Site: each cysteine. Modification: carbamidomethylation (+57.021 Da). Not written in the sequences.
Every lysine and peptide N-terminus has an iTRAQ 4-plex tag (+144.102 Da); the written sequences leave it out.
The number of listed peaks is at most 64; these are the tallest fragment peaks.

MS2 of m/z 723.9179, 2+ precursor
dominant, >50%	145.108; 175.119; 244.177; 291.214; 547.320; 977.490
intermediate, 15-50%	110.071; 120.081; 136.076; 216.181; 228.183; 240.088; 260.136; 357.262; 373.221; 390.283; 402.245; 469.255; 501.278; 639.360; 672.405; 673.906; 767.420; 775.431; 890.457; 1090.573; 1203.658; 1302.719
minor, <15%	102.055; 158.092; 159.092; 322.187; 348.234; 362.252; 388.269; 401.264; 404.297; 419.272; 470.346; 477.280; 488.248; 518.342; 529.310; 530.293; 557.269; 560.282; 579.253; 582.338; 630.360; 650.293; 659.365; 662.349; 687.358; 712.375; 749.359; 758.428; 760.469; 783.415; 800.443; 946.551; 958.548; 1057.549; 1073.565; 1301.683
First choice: VIISDIDGTITR
Confidence: very strong, 99%
Formula: C60[13C]3H111N16[15N]O21
Calculated mass: 1445.8211 Da
Backbone bonds with an ion: 8 of 11
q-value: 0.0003
From protein: Phosphatidate phosphatase LPIN1 (Lpin1, Q91ZP3)
Position in protein: 708-719
Organism: Mus musculus
Measured neutral mass: 1445.821 Da
Peaks accounted for: whole tag 145.108 | y1-NH3 158.092 | y1 175.119 | a1 216.181 | b1 244.177 | b2 357.262 | b3 470.346 | y5-H2O 529.310 | y5-NH3 530.293 | y5 547.320 | y6 662.349 | b5 672.405 | y7 775.431 | y8 890.457 | y9 977.490 | y10 1090.573 | y11 1203.658

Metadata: The sample was sourced from Mus musculus. Sample conditions: material: sperm; itraq mix: Cmtm4 knockout and wild type. For digestion, trypsin was used. Which instrument? Q Exactive.